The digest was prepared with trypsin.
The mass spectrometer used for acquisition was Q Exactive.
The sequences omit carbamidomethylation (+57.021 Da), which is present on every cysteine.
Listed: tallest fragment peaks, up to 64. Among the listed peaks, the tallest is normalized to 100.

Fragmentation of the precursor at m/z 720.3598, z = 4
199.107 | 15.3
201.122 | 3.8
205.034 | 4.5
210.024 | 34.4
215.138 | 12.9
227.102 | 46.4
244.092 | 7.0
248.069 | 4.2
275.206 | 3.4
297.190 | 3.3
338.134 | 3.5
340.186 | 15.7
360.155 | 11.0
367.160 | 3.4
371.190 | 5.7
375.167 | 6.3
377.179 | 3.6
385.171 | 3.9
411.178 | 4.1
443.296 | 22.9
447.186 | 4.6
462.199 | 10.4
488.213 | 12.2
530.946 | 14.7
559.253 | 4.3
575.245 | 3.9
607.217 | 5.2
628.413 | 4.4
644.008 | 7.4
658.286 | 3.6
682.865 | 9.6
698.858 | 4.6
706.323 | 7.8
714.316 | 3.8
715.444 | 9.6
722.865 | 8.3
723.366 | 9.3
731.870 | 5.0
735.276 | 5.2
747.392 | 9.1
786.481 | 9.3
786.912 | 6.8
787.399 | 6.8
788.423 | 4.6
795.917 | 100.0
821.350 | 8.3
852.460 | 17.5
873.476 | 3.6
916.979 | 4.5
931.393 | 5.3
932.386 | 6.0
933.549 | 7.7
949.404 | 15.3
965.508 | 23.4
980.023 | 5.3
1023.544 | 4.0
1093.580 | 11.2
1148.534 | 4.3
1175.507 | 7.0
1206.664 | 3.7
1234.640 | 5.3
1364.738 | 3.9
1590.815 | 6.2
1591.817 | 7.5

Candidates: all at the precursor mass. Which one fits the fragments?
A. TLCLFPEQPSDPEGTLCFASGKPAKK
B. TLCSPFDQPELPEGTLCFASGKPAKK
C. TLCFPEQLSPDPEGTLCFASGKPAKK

Candidate B. Ion types: b and y; matched: 16 for A, 26 for B and 16 for C.

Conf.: 0.99
Ion assignments: 795.917: y15^2 | 227.102: int PE | 965.508: y18^2 | 443.296: y4 | 852.460: y16^2 | 340.186: int PEL | 199.107: int PE-28 | 949.404: b8 | 530.946: y15^3 | 215.138: b2 | 488.213: int PFDQ | 1093.580: y10 | 360.155: int PFD | 462.199: b4 | 715.444: y7 | 682.865: y13^2 | 786.481: y8 | 747.392: y14^2 | 821.350: b7 | 706.323: b6 | 933.549: y9 | 1591.817: y15 M+1 | 644.008: y18^3 | 244.092: int DQ | 1175.507: b10 | 787.399: y15-17^2 | 786.912: y15-18^2 | 375.167: b3 | 1590.815: y15 | 932.386: b8-17 | 931.393: b8-18 | 447.186: int SPFD | 916.979: y17^2 | 628.413: y6 | 559.253: b5 | 248.069: int CS | 1364.738: y13 | 385.171: int PEGT | 1206.664: y11 | 658.286: int PEGTLC | 275.206: y2 | 297.190: int KPA